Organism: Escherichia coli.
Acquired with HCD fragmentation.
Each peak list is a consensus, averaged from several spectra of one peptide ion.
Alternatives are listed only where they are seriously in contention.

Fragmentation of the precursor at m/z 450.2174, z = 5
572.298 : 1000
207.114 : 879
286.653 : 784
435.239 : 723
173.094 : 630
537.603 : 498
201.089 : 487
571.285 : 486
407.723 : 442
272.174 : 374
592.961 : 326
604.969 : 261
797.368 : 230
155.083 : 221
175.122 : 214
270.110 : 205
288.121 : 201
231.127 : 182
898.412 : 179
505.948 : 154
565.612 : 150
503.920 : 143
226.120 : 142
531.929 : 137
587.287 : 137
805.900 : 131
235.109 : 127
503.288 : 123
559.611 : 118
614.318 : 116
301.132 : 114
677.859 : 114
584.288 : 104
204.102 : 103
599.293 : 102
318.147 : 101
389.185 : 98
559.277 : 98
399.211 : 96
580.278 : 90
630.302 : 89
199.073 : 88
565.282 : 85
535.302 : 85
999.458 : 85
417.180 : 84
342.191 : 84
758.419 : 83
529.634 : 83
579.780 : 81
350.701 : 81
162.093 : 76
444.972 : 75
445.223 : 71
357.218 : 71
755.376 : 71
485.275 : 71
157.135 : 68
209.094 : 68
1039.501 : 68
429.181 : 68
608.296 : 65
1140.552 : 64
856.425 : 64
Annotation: [(175.12, "y1 +R"), (272.17, "y2 +P"), (435.24, "y3 +Y"), (572.30, "y4 +H"), (286.65, "y4(2+)"), (350.70, "y5(2+) +K"), (407.72, "y6(2+) +N"), (755.38, "y11(2+)"), (503.92, "y11(3+)"), (805.90, "y12(2+) +T"), (537.60, "y12(3+)"), (856.43, "y13(2+) +T"), (571.29, "y13(3+)"), (201.09, "b2 +AE"), (288.12, "b3 +S"), (342.19, "y5-NH3(2+)"), (399.21, "y6-NH3(2+)"), (270.11, "b3-H2O"), (417.18, "b4-H2O"), (898.41, "b15-NH3(2+)"), (173.09, "a2"), (207.11, "int. SF-CO"), (235.11, "int. SF"), (301.13, "int. HY")]
Candidate: AESFTTTNRYFDNKHYPR, confident, 99%
Mods: none
Theoretical neutral mass: 2246.0505 Da
Intensity explained: 64%
Residues whose order the peaks leave open: A1-E2, F4-T5, N8-D12